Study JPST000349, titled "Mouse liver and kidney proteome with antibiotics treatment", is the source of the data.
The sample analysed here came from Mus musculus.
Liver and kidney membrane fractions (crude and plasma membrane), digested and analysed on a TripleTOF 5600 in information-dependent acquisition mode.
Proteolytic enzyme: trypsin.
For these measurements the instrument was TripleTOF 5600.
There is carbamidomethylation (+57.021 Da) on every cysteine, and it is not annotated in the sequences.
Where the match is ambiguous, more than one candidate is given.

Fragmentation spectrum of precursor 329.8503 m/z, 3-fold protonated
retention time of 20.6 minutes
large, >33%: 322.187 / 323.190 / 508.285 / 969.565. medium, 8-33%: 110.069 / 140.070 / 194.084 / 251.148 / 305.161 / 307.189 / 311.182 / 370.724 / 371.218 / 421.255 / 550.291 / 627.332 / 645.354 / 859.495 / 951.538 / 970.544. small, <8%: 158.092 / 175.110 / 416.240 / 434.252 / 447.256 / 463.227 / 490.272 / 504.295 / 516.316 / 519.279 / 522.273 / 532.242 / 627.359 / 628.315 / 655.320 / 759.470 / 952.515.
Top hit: QTIHSVFR 0.99
Modifications: none; Elemental formula: C44H70N14O12; Mass error: -0.7 ppm; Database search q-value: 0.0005; Source protein: ATP-binding cassette sub-family D member 3 (Abcd3, P55096); Position in protein: 290-297; Measured neutral mass: 986.529 Da; Residues whose order the peaks leave open: T2-I3, F7-R8
Peak labels:
| m/z | ion |
|---|---|
| 322.187 | y2+ |
| 421.255 | y3+ |
| 508.285 | y4+ |
| 645.354 | y5+ |
| 859.495 | y7+ |
| 158.092 | y1-NH3+ |
| 305.161 | y2-NH3+ |
| 490.272 | y4-H2O+ |
| 627.332 | y5-H2O+ |
| 628.315 | y5-NH3+ |
| 463.227 | b4-NH3+ |
| 251.148 | internal-IH |
| 110.069 | H immonium |